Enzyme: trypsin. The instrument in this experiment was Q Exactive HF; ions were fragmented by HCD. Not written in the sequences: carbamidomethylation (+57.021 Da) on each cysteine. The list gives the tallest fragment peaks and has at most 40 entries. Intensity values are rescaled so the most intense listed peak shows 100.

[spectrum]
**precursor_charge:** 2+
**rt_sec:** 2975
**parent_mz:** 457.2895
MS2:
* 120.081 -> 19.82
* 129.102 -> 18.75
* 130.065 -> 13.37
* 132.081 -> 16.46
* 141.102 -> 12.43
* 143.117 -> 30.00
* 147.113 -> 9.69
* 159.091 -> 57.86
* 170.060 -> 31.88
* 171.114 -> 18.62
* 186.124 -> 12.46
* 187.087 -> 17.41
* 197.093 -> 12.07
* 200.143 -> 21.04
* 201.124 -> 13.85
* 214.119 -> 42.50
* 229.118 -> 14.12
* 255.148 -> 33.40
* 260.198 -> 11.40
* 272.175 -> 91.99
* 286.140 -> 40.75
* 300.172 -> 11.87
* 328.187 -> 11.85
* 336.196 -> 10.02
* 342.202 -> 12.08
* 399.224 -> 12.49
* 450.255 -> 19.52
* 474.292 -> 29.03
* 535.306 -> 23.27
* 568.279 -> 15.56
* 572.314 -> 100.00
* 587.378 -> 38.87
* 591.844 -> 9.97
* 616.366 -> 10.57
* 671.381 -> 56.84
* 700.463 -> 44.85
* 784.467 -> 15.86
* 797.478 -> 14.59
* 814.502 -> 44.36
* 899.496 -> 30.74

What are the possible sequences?
VNIIDVIK
Reliability: very strong

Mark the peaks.
129.102 = y1-H2O+ | 147.113 = y1+ | 186.124 = a2+ | 197.093 = b2-NH3+ | 214.119 = b2+ | 260.198 = y2+ | 328.187 = internal IDV | 342.202 = internal IID | 474.292 = y4+ | 587.378 = y5+ | 700.463 = y6+ | 797.478 = y7-NH3+ | 814.502 = y7+

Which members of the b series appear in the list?
b2.

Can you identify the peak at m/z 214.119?
m/z 214.119 corresponds to b2+, i.e. the first 2 residues (VN), charge 1+.

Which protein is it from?
Peroxiredoxin-like 2A (F2P81_022605, A0A6A4S5B1), residues 466 to 473; it is shared, with other genes numbering 2.

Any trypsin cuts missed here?
No site was missed.